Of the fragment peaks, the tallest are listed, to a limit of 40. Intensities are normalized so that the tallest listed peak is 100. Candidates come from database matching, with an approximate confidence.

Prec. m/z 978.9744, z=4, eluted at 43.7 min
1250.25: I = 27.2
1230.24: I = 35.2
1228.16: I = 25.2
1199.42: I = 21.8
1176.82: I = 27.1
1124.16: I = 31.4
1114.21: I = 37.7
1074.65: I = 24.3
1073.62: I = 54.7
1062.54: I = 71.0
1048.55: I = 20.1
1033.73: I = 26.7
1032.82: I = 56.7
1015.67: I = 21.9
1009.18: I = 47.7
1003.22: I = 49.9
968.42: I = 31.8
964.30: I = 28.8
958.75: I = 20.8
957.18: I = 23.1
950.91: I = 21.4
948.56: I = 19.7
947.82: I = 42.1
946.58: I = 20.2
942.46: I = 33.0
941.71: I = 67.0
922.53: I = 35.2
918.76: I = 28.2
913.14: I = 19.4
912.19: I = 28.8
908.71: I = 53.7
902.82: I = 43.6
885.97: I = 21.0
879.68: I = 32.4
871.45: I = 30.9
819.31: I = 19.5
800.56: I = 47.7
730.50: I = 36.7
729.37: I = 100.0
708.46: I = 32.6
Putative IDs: no peptide assigned
Neutral mass: 3911.868 Da

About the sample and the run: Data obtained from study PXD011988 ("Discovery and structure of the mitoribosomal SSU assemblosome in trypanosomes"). Organism of origin: Trypanosoma brucei brucei TREU927. Conditions of this sample: strain: TREU927; material: affinity-purified mitoribosomal small subunit assembly intermediate. Digestion was done with trypsin. For these measurements the instrument was LTQ Orbitrap Elite. The fragment scans are low resolution (about ±0.5 m/z).